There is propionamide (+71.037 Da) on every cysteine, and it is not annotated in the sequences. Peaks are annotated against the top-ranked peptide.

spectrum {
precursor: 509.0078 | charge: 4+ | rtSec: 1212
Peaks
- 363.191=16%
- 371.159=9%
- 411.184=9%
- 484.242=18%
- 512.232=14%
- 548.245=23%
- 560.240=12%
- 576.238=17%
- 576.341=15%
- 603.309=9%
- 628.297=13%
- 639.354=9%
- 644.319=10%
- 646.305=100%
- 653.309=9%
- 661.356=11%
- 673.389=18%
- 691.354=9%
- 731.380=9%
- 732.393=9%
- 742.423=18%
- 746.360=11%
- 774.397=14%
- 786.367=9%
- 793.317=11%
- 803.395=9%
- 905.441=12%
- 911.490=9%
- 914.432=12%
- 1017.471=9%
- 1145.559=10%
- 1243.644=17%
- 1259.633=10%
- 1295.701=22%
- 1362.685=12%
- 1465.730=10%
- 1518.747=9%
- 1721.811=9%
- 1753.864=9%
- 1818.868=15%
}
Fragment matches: 363.191 -> y3 +SEK; 646.305 -> y6 +PAD; 774.397 -> y7 +K; 905.441 -> y8 +M; 1243.644 -> y11 +PIQ; 1721.811 -> y15; 1818.868 -> y16 +P; 653.309 -> b6; 628.297 -> y6-H2O; 1362.685 -> y12-H2O; 371.159 -> PADS internal; 576.238 -> PGM[Oxidation]HH internal
Rank 1: TLPGM[Oxidation]HHPIQMKPADSEK (prob. 0.90)
Modifications: oxidation on M5
Elemental formula: C87H141N25O27S2
Theoretical neutral mass: 2031.9870 Da
Intensity explained: 42%
Bonds covered: 8 of 17
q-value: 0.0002
Protein: CUGBP Elav-like family member 2 (CELF2, O95319)
Residues: 108-125
Order not shown by the fragments: T1-L2, G4-H6, P8-Q10, P13-D15, S16-K18

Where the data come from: Sample: Homo sapiens. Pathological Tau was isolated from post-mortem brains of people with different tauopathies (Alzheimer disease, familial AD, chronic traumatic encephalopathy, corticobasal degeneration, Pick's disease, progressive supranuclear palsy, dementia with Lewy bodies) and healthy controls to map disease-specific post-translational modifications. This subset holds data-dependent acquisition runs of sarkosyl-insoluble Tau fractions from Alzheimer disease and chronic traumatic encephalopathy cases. Experimental condition: material: cerebral cortex; clinical group: chronic traumatic encephalopathy; extract: sarkosyl-insoluble fraction. Proteins were proteolysed with trypsin. Data were collected on timsTOF Pro.